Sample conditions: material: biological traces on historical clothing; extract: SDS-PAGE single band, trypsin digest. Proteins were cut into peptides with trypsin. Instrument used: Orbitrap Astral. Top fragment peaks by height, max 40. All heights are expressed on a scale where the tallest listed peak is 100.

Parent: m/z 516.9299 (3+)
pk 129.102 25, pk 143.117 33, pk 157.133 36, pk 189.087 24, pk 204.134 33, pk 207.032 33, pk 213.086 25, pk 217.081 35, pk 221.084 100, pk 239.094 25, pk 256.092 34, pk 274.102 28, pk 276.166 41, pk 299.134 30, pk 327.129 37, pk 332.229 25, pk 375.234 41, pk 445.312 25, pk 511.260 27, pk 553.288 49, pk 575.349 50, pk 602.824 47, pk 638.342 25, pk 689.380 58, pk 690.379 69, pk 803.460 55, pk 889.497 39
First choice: DGTAVSESLDELKGK
Posterior probability: 99%
Modifications: none | Elemental formula: C64H109N17O27 | Theoretical neutral mass: 1547.7679 Da | Matched intensity: 46% | Precursor neutral mass: 1547.768 Da
Assignments:
129.102  y1-18
189.087  SE-28 internal
204.134  y2
217.081  SE internal
256.092  b3-18
274.102  b3
327.129  b4-18
332.229  y3
445.312  y4
553.288  y10^2
602.824  y11^2
638.342  y12^2
689.380  y6
889.497  y8
Another precursor seems to contribute: ETLDSLVTR (2+, m/z 517.28): y2 276.166, y3 375.234, y5 575.349, y6 690.379, y7 803.460